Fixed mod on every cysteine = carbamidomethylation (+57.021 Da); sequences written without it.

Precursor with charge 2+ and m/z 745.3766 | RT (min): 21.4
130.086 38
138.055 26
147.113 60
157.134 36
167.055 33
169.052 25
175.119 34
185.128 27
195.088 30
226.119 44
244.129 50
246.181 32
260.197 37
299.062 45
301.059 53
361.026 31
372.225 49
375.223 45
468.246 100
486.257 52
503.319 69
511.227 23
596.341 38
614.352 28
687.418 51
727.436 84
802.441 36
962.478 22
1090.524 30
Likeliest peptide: LAGGTGACN(deam)GRVEVK (70%); LAGGTGACNGR(cit)VEVK (25%)
Localization is not certain.
From protein: CD5 molecule like (CD5L, A0A9L0TP99)
Taxon: Equus caballus
Neutral mass: 1488.739 Da
Identified fragments (top candidate): 147.113 = y1 | 687.418 = y6 | 375.223 = y3 | 130.086 = y1-NH3 | 802.441 = y7 | 157.134 = a2 | 246.181 = y2 | 1090.524 = y10 | 185.128 = b2 | 962.478 = y8

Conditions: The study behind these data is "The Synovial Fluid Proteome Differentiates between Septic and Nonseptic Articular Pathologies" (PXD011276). The sample under study is from Equus caballus. Recorded for this sample: material: synovial fluid; health: osteochondrosis; extract: ProteoMiner low-abundance protein enrichment, on-bead tryptic digest. Protease for the digest: trypsin. Acquisition instrument: Q Exactive.